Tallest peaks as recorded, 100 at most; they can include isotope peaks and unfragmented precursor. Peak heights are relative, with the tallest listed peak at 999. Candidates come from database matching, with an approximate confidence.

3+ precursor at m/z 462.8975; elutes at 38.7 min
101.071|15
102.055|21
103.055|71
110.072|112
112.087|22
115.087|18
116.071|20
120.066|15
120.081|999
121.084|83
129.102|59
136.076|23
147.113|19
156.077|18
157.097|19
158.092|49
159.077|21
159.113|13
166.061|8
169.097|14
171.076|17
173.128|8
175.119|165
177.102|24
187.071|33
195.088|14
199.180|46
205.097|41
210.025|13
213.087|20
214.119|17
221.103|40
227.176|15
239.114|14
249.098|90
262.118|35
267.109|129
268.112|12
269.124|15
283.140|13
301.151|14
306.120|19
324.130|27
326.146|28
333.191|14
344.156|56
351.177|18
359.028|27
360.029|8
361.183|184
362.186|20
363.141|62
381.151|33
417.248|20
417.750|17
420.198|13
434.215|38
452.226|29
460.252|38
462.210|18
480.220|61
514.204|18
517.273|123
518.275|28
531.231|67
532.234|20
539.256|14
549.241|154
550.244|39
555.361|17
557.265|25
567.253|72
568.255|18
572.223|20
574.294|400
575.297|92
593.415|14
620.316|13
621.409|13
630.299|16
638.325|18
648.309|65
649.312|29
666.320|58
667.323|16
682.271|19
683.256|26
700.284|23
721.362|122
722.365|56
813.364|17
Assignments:
m/z 175.119: y1 +R
m/z 361.183: y3 +GE
m/z 460.252: y4 +V
m/z 517.273: y5 +G
m/z 574.294: y6 +G
m/z 721.362: y7 +F
m/z 267.109: b2 +EH
m/z 324.130: b3 +G
m/z 381.151: b4 +G
m/z 480.220: b5 +V
m/z 567.253: b6 +S
m/z 666.320: b7 +V
m/z 158.092: y1-NH3
m/z 344.156: y3-NH3
m/z 557.265: y6-NH3
m/z 620.316: y13-H2O²⁺
m/z 249.098: b2-H2O
m/z 306.120: b3-H2O
m/z 363.141: b4-H2O
m/z 549.241: b6-H2O
m/z 648.309: b7-H2O
m/z 102.055: a1
m/z 239.114: a2
m/z 452.226: a5
m/z 539.256: a6
m/z 638.325: a7
m/z 129.102: internal-GV-CO
m/z 157.097: internal-GV
m/z 159.077: internal-GE-CO
m/z 177.102: internal-FG-CO
m/z 187.071: internal-GE
m/z 195.088: internal-HG
m/z 205.097: internal-FG
m/z 214.119: internal-GGV
m/z 262.118: internal-FGG
m/z 301.151: internal-GGVS
m/z 351.177: internal-HGGV
m/z 110.072: immonium H
m/z 112.087: immonium R-NH3
m/z 120.081: immonium F
m/z 121.084: immonium F iso1
m/z 268.112: b2 iso1
m/z 362.186: y3 iso1
m/z 518.275: y5 iso1
m/z 550.244: b6-H2O iso1
m/z 568.255: b6 iso1
m/z 575.297: y6 iso1
m/z 649.312: b7-H2O iso1
m/z 667.323: b7 iso1
m/z 722.365: y7 iso1
Suggested sequence: EHGGVSVFGGVGER [firm]
Mods: none
Theoretical neutral mass: 1385.6688 Da
Bonds covered: 11 of 13
Species: Synechococcus elongatus

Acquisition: The biological material was derived from Synechococcus elongatus PCC 7942 = FACHB-805. The sample: strain: PCC 7942; material: isolated thylakoid membranes; genotype: wild type; medium: BG11; treatment: growth light (40 µmol photons m-2 s-1); time: 14 days. enzyme=trypsin. The instrument used was Q Exactive.